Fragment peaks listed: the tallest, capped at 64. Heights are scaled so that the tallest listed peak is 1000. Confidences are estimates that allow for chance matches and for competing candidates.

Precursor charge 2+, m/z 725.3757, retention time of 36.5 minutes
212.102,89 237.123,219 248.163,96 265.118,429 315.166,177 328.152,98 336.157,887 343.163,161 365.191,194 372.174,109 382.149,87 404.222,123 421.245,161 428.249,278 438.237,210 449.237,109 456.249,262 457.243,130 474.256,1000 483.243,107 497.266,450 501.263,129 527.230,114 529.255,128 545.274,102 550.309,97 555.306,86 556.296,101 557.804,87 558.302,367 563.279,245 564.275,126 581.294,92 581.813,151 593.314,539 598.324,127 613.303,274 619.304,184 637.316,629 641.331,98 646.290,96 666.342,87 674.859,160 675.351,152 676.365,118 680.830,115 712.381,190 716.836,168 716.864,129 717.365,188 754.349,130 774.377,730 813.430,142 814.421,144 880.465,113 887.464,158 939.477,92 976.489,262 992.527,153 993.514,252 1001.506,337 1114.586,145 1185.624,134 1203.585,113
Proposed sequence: TYAINIHYPETK
Match probability: 99%
Modified residues: none
Monoisotopic mass: 1448.7300 Da
Mass error: +4.7 ppm
Explained intensity: 60%
Identified fragments: 248.16 [y2], 474.26 [y4], 637.32 [y5], 774.38 [y6], 887.46 [y7], 1001.51 [y8], 501.26 [y8^2], 1114.59 [y9], 557.80 [y9^2], 1185.62 [y10], 593.31 [y10^2], 674.86 [y11^2], 265.12 [b2], 336.16 [b3], 449.24 [b4], 563.28 [b5], 676.37 [b6], 813.43 [b7], 976.49 [b8], 456.25 [y4-H2O], 619.30 [y5-H2O], 666.34 [y11-NH3^2], 545.27 [b5-H2O], 237.12 [a2], 421.25 [a4], 716.86 [parent-NH3^2], 328.15 [int. PET], 365.19 [int. NIH], 717.37 [parent-NH3^2+i]

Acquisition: The sample was obtained from Phocaeicola dorei CL02T00C15. Sample conditions: strain: CL02T00C15; medium: SAB+ broth. The protease used was trypsin. Acquisition instrument: timsTOF Pro.